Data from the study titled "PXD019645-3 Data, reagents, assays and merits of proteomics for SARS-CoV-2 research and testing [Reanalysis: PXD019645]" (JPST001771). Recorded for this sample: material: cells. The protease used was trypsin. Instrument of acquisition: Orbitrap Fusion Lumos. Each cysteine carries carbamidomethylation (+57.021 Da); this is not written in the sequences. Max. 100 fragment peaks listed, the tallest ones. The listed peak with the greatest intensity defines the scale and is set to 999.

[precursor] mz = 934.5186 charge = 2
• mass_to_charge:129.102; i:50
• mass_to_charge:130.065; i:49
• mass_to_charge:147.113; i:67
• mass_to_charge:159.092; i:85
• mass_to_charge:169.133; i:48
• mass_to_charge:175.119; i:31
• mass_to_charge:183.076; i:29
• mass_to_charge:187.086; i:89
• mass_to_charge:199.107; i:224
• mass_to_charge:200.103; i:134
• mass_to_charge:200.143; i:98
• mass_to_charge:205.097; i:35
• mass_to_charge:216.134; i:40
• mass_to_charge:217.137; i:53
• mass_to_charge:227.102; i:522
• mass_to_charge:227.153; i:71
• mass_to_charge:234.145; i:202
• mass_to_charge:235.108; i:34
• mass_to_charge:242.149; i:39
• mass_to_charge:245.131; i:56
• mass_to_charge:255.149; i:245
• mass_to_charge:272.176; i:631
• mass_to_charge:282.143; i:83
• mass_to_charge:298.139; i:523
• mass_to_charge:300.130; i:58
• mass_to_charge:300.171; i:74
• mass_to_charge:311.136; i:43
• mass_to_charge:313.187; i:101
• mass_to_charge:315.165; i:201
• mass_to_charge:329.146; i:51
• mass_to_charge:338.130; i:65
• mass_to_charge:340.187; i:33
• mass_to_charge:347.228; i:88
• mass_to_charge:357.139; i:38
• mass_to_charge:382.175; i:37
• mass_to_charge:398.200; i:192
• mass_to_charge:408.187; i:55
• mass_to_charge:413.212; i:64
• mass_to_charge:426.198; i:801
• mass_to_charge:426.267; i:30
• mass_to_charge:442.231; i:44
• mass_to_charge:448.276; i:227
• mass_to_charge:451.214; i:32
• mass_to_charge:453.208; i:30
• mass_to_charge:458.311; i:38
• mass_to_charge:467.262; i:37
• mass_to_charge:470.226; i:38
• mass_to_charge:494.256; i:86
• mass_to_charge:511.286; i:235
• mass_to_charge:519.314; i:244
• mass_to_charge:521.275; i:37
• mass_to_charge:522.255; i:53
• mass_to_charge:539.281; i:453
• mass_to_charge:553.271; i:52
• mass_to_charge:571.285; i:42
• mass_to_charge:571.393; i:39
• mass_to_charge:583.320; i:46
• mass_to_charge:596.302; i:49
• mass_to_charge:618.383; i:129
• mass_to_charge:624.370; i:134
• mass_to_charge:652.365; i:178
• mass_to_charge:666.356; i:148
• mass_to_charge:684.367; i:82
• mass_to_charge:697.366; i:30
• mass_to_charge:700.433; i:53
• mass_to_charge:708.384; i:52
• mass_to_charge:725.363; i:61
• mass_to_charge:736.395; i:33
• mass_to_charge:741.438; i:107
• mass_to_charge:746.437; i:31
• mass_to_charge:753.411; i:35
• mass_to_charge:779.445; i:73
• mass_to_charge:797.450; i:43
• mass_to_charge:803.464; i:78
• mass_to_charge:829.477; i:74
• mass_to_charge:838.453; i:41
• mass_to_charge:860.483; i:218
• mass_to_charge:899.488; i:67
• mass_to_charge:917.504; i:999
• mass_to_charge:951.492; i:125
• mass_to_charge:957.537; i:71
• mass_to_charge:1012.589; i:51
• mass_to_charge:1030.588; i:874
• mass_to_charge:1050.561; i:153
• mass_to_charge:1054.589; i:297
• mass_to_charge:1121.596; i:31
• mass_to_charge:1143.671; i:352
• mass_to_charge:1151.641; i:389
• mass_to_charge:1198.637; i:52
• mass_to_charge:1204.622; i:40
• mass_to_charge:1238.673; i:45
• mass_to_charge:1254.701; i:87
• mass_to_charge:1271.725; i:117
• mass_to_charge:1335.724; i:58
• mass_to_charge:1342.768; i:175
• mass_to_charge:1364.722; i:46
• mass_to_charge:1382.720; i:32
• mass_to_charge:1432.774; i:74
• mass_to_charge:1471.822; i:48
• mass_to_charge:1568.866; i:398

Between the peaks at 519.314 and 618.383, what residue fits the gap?
It works out to 99.069, which fits valine (V) (residue mass 99.068).

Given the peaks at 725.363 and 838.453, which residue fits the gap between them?
The difference is 113.090, which corresponds to leucine or isoleucine (L/I), residue mass 113.084.

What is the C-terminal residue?
Lysine, symbol K.

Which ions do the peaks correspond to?
y_1 +K 147.11; y_2 +S 234.15; y_3 +L 347.23; y_4 +T 448.28; y_5 +A 519.31; y_6 +V 618.38; y_7 +Q 746.44; y_8 +G 803.46; y_9 +G 860.48; y_10 +G 917.50; y_11 +L 1030.59; y_12 +I 1143.67; y_13 +Q 1271.73; y_14 +A 1342.77; y_15 +E 1471.82; y_16 +P 1568.87; b_2 +WI 300.17; b_6 725.36; b_7 +I 838.45; y_1-H2O 129.10; y_2-H2O 216.13; y_10-H2O 899.49; y_13-NH3 1254.70; a_2 272.18; a_6 697.37; PE-CO internal 199.11; AQ internal 200.10; PE internal 227.10; QI internal 242.15; PEA internal 298.14; GGGQ internal 300.13; EAQ-H2O internal 311.14; AQI internal 313.19; EAQ internal 329.15; IPE internal 340.19; PEAQ internal 426.20; EAQI internal 442.23; PEAQI internal 539.28; PEAQIL internal 652.37; Imm-W 159.09

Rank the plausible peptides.
WIPEAQILGGGQVATLSK
Match confidence: 99%
Other possibilities: n/a

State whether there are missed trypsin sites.
No site was missed.

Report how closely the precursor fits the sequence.
The expected m/z is 934.5175, making the error +1.2 ppm.

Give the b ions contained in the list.
b2, b6 and b7.

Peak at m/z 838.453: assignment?
The peak at m/z 838.453 is assigned to b_7, which represents the first 7 residues (WIPEAQI), charge 1+.